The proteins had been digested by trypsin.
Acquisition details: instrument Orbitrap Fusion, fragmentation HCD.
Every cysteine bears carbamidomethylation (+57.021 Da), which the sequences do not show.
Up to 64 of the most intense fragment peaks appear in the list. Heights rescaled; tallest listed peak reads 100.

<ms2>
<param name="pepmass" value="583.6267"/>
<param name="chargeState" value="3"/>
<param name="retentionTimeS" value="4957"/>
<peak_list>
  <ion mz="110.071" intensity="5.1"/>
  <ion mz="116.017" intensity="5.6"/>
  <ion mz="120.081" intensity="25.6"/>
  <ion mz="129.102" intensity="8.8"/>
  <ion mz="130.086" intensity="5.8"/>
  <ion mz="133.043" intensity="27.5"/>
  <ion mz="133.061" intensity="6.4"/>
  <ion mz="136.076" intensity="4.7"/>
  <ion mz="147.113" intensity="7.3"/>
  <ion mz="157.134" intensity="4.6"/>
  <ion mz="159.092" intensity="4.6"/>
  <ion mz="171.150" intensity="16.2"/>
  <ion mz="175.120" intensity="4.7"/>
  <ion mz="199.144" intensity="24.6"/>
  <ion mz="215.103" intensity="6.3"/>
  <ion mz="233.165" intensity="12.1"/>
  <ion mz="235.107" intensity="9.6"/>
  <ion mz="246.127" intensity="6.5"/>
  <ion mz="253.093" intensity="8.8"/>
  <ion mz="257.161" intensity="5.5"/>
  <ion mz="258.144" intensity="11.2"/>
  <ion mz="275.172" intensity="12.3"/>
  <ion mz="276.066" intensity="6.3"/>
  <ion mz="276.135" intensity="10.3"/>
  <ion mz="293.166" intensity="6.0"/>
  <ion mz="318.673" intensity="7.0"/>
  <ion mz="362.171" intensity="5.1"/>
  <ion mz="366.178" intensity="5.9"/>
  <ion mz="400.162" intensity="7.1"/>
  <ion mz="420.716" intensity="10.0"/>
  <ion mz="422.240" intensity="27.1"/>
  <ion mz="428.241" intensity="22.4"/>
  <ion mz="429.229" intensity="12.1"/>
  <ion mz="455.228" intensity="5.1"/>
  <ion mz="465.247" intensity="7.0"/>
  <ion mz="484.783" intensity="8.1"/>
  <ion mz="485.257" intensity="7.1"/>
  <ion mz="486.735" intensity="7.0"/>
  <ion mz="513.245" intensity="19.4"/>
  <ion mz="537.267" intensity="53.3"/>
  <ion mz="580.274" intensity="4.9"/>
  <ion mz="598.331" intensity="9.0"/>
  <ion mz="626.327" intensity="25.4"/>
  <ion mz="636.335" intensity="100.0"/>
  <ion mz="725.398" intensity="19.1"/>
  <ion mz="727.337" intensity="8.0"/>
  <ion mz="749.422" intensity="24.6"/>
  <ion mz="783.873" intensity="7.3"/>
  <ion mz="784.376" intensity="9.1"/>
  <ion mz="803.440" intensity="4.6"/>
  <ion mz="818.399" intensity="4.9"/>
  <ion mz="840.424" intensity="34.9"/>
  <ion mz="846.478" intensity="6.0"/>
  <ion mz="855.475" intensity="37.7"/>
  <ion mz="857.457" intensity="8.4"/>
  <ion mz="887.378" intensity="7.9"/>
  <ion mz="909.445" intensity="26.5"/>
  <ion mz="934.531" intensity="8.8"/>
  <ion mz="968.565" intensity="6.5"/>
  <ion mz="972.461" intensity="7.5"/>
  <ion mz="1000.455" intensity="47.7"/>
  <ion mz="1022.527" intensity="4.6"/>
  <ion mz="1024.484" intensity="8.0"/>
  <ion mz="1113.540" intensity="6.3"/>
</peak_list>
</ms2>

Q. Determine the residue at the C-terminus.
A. The residue is lysine (K).

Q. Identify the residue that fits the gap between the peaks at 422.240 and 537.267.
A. A residue mass of 115.027, that of aspartate (D), matches the observed gap of 115.027.

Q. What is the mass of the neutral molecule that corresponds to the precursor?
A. Result 1747.858 Da; calc: (m/z − 1.00728) × 3.

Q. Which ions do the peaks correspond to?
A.
  147.113 y1 +K
  275.172 y2 +Q
  422.240 y3 +F
  537.267 y4 +D
  636.335 y5 +V
  318.673 y5²⁺
  749.422 y6 +I
  909.445 y7 +C
  455.228 y7²⁺
  1024.484 y8 +D
  818.399 y13²⁺
  513.245 b4
  626.327 b5 +I
  725.398 b6 +V
  840.424 b7 +D
  420.716 b7²⁺
  1000.455 b8 +C
  1113.540 b9 +I
  129.102 y1-H2O
  130.086 y1-NH3
  257.161 y2-H2O
  258.144 y2-NH3
  233.165 a2
  598.331 a5
  972.461 a8
  215.103 internal-VD
  253.093 internal-DH
  276.066 internal-DC
  276.135 internal-FQ
  362.171 internal-VDF
  366.178 internal-DHI
  400.162 internal-FDH
  465.247 internal-DHIV
  110.071 Imm-H
  120.081 Imm-F
  133.043 Imm-C(cam)

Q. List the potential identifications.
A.
1. LFDHIVDCIVDFQK, probability 0.99

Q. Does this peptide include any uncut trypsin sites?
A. No, none.

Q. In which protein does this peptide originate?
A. Hexokinase-3 (Hk3, P27926), residues 581 to 594.